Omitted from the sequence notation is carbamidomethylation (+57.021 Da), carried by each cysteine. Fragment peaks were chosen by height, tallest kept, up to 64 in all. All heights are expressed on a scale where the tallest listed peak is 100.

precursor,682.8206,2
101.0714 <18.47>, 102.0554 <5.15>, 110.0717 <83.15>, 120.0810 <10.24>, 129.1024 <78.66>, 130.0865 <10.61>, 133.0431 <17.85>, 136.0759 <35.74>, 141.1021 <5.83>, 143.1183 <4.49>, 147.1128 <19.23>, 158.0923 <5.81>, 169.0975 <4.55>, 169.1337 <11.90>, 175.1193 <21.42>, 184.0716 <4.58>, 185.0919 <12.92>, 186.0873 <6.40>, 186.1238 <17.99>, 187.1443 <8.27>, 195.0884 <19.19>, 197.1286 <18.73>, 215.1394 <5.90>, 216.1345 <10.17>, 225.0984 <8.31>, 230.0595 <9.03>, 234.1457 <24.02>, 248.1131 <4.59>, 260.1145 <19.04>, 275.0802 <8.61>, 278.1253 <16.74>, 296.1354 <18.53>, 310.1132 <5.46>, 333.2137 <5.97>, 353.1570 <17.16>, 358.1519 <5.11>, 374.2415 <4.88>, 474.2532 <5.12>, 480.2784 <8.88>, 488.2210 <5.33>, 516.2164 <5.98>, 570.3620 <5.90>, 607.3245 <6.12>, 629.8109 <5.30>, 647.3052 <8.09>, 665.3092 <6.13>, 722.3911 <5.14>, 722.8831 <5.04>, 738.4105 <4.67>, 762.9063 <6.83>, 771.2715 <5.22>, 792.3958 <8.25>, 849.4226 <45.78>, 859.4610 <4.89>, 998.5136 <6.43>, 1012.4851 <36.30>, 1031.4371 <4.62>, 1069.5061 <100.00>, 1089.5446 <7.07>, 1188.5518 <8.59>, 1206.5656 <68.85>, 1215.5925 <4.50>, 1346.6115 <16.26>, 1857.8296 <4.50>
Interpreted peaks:
175.1193 → y1 +R
607.3245 → y5
792.3958 → y7 +GQ
849.4226 → y8 +G
1012.4851 → y9 +Y
1069.5061 → y10 +G
1206.5656 → y11 +H
647.3052 → y12(2+) +S
296.1354 → b3 +ASH
353.1570 → b4 +G
516.2164 → b5 +Y
158.0923 → y1-17
1188.5518 → y11-18
278.1253 → b3-18
186.0873 → GQ internal
195.0884 → HG internal
225.0984 → SH internal
358.1519 → HGY internal
101.0714 → imm Q
102.0554 → imm E
110.0717 → imm H
120.0810 → imm F
136.0759 → imm Y
Peptide matches:
- ASHGYGGQFGVER (prob. 99%)
Modified residues: none | Calculated mass: 1363.6269 Da | Explained intensity: 57% | Backbone bonds with an ion: 8 of 12 | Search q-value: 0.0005 | Order not shown by the fragments: G7-Q8, F9-E12

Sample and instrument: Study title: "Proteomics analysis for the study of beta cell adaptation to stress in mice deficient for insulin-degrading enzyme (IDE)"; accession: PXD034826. Sample: Mus musculus. Recorded for this sample: strain: NOD; material: pancreatic islets. For digestion, trypsin was used. Measured on timsTOF. Multiply charged fragments may be listed at their singly charged m/z, since the data were charge-deconvoluted.